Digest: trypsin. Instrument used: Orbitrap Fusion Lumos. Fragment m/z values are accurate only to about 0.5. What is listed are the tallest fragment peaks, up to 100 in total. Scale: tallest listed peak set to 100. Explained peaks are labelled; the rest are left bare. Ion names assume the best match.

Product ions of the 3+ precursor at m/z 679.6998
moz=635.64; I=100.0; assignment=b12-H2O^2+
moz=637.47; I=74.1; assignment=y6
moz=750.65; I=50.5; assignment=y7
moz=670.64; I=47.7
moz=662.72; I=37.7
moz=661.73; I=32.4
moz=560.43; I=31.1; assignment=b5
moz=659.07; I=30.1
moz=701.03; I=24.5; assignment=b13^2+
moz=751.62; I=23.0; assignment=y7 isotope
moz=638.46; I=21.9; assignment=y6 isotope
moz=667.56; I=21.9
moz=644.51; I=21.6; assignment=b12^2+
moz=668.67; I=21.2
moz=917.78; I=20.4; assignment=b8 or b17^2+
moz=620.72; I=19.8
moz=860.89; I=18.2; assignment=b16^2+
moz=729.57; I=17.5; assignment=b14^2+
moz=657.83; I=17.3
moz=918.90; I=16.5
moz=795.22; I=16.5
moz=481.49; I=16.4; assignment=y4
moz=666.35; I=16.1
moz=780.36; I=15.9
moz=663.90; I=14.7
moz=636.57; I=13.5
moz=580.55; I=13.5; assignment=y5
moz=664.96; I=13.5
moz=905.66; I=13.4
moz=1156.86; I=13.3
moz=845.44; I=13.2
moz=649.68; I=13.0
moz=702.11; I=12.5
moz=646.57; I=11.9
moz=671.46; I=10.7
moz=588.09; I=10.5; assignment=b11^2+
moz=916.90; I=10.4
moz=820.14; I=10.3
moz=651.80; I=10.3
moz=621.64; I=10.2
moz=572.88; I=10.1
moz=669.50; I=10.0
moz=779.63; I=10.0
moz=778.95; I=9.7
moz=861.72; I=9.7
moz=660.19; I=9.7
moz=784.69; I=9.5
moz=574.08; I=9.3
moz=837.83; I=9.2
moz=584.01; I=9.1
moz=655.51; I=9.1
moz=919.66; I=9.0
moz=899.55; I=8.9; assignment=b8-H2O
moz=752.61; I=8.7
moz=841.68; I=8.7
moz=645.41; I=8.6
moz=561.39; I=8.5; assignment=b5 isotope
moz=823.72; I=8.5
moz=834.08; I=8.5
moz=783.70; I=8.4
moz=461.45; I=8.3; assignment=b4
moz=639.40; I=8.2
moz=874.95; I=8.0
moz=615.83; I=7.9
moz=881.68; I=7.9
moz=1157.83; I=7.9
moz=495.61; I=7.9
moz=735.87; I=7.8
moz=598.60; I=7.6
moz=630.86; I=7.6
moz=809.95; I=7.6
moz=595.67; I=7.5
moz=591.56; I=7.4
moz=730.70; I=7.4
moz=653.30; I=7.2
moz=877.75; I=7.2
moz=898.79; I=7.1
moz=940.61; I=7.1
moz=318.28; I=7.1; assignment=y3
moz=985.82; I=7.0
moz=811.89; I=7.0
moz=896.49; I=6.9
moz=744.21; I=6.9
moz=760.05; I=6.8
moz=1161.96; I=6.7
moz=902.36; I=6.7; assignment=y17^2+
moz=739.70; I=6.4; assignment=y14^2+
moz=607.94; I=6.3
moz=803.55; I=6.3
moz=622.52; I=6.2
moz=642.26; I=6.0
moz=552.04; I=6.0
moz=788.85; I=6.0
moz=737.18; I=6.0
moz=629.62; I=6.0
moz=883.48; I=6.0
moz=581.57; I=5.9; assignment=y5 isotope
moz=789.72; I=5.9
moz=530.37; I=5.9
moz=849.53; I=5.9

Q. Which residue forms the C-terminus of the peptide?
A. Lysine [K].

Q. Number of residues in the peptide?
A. Residues: 19.

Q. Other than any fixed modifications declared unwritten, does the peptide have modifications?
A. Modified: yes (oxidation on M2).

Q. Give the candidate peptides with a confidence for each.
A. SM(ox)IIVPEMIGSIIGVYNGK
How sure: near certain
Lower-ranked matches: -

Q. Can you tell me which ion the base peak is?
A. m/z 635.64 = b12-H2O^2+; the first 12 residues (SMIIVPEMIGSI), charge 2+ after loss of water.